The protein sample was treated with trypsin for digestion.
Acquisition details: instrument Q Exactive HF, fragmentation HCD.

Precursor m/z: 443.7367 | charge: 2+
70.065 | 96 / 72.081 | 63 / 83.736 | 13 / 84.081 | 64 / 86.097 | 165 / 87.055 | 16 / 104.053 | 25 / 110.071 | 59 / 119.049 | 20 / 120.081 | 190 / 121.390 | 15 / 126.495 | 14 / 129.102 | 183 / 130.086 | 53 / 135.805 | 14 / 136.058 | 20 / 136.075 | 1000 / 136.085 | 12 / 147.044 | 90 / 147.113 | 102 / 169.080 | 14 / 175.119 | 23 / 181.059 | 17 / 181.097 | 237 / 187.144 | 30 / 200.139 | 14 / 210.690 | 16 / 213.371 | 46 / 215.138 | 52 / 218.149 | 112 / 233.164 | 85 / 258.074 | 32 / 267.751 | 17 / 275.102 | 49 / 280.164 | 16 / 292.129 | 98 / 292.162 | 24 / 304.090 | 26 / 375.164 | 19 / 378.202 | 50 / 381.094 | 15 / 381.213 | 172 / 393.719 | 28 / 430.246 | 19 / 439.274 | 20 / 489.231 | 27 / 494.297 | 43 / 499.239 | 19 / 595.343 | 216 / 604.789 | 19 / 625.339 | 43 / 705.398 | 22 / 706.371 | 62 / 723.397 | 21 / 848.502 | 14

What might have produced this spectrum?
YQTIYAK, 99%

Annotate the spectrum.
immonium K-NH3: 84.081
immonium L/I: 86.097
y1-H2O: 129.102
y1-NH3: 130.086
immonium Y: 136.075
y1: 147.113
TI-CO internal: 187.144
y2-H2O: 200.139
TI internal: 215.138
y2: 218.149
b2-NH3: 275.102
b2: 292.129
b3-H2O: 375.164
TIY internal: 378.202
y3: 381.213
b4-NH3: 489.231
y4: 494.297
y5: 595.343
y6-H2O: 705.398
y6-NH3: 706.371
y6: 723.397

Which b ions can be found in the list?
b2.

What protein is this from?
S-adenosylmethionine:tRNA ribosyltransferase-isomerase (queA, A0A1H4JHN1, Maribacter dokdonensis), residues 172 to 178; it is shared, with other genes numbering 1.